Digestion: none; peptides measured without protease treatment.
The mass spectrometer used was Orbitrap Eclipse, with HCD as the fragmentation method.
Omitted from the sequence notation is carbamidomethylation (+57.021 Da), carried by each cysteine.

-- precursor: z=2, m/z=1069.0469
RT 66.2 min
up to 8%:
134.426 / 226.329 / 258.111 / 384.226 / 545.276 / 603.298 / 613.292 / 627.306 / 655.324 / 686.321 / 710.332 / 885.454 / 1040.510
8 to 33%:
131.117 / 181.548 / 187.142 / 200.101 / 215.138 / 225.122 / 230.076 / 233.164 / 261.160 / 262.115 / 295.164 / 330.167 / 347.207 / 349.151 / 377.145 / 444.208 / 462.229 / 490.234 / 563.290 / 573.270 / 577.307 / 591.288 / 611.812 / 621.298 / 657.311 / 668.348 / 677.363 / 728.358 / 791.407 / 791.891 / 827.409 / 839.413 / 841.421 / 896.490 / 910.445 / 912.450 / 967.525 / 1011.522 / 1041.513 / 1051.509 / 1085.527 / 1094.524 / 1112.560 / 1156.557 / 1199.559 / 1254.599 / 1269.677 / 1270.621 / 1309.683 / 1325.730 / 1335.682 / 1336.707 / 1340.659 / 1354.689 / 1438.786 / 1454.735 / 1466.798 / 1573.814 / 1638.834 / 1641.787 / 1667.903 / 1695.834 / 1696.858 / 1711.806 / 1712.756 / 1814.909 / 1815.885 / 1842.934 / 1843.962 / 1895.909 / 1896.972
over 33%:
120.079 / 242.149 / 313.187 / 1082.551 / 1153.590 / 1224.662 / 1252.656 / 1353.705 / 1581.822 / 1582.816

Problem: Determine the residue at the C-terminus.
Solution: Y, tyrosine.

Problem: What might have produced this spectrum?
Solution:
* IQAIAENRADAVTLDGGFIY - 0.99

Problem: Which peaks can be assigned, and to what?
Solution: [(120.079, "Imm-F"), (187.142, "internal TL-CO"), (200.101, "internal QA"), (215.138, "internal TL"), (225.122, "b2-NH3"), (230.076, "internal DGG"), (233.164, "internal FI-CO"), (242.149, "b2"), (261.160, "internal FI"), (262.115, "internal GGF"), (295.164, "y2"), (313.187, "b3"), (330.167, "internal TLD"), (377.145, "internal DGGF"), (577.307, "b11²⁺"), (668.348, "b13-H2O²⁺"), (677.363, "b13²⁺"), (791.407, "b15²⁺"), (839.413, "b17-H2O²⁺"), (896.490, "b8"), (967.525, "b9"), (1082.551, "b10"), (1153.590, "b11"), (1224.662, "a12"), (1252.656, "b12"), (1335.682, "b13-H2O"), (1336.707, "b13-NH3"), (1353.705, "b13"), (1438.786, "a14"), (1466.798, "b14"), (1581.822, "b15"), (1582.816, "b15 M+1"), (1638.834, "b16"), (1695.834, "b17"), (1711.806, "y16"), (1842.934, "b18"), (1895.909, "y18")]

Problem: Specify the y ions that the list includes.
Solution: y2, y16 and y18.

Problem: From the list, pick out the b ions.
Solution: b2, b3, b8, b9, b10, b11, b12, b13, b14, b15, b16, b17 and b18.

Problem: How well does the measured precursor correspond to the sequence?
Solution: Calculated m/z: 1069.0498; error: -2.8 ppm.